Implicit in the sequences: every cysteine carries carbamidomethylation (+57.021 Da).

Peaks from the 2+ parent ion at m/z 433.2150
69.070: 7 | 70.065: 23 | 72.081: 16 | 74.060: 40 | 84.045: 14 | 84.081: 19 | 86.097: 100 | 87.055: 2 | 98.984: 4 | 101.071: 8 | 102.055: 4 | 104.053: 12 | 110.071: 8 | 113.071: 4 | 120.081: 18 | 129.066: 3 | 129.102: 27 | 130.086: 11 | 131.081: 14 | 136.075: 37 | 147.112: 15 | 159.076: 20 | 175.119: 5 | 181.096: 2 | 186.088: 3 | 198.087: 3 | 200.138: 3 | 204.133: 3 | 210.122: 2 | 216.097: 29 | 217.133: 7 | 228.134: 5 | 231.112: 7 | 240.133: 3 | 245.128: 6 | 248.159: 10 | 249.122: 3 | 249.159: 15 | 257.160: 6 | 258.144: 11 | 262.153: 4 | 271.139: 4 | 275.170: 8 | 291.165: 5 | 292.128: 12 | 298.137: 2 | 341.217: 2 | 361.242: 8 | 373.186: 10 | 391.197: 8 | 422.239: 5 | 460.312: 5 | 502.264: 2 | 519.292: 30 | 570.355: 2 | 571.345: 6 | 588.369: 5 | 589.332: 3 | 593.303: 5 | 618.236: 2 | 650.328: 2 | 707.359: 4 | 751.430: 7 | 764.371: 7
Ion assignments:
70.065: Imm-P
74.060: a1
84.045: Imm-Q-NH3
84.081: Imm-K-NH3
101.071: Imm-Q
104.053: Imm-M
120.081: Imm-F
129.102: y1-H2O
130.086: y1-NH3
131.081: a2
147.112: y1
159.076: b2
198.087: b3-H2O
216.097: b3
257.160: y2-H2O
258.144: y2-NH3
275.170: y2
373.186: int PFQ
422.239: y3
502.264: y4-NH3
519.292: y4
650.328: y5
707.359: y6
764.371: y7
Proposed sequence: TGGMPFQK
Conf.: almost certain, 99%
Modified residues: none
Elemental formula: C38H60N10O11S
Precursor mass error: -1.1 ppm
Explained intensity: 50%
Bond coverage: 7 of 7
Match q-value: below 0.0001
Protein's organism: Mytilus edulis
Precursor neutral mass: 864.415 Da

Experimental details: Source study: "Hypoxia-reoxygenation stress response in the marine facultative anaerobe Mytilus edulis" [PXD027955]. The origin of the sample is Mytilus edulis. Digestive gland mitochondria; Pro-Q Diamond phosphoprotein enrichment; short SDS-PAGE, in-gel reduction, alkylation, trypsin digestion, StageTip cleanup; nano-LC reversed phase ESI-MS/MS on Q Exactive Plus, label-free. Sample details: material: digestive gland mitochondria; extract: phosphoprotein enrichment; treatment: hypoxia-reoxygenation (10 min anoxia, 15 min reoxygenation). Digestion of the proteins employed trypsin.